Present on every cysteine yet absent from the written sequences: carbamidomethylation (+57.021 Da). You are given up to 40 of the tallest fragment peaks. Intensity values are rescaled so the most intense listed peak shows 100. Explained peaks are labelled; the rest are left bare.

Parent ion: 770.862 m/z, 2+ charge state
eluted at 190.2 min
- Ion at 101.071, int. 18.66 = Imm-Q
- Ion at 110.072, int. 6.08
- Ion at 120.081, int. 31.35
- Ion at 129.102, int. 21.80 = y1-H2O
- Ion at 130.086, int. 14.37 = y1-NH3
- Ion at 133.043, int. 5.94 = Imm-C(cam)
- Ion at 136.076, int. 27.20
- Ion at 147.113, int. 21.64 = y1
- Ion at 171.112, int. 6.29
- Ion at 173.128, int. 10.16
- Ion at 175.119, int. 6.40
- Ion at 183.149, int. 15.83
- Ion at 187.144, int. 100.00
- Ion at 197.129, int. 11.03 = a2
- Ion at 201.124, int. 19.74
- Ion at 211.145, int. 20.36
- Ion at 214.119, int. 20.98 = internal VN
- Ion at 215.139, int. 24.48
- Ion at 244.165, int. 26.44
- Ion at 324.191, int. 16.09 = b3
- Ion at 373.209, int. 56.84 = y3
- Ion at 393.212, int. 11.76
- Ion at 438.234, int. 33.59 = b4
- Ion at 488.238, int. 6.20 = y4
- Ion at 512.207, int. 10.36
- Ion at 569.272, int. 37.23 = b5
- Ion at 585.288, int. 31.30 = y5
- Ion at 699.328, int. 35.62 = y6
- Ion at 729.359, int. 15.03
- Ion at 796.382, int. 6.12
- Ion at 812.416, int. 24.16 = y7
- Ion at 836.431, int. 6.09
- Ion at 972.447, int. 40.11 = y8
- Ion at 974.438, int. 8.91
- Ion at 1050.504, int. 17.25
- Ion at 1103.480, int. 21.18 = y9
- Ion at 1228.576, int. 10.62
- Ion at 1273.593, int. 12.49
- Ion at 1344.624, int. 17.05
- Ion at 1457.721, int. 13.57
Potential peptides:
* (-17.03)-QLVNMCINPDPEK (high)
Formula: C65H105N17O22S2; Calculated monoisotopic mass: 1539.7062 Da; Explained intensity: 50%; From protein: Serine/threonine-protein kinase Nek7 (NEK7, Q8TDX7); Location: 269-281; Taxon: Homo sapiens; Neutral mass: 1539.709 Da

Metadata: The sample originates from Homo sapiens. The sample: material: cell line; strain: IOSE7675. The protease used was trypsin. Fragmentation mode: HCD.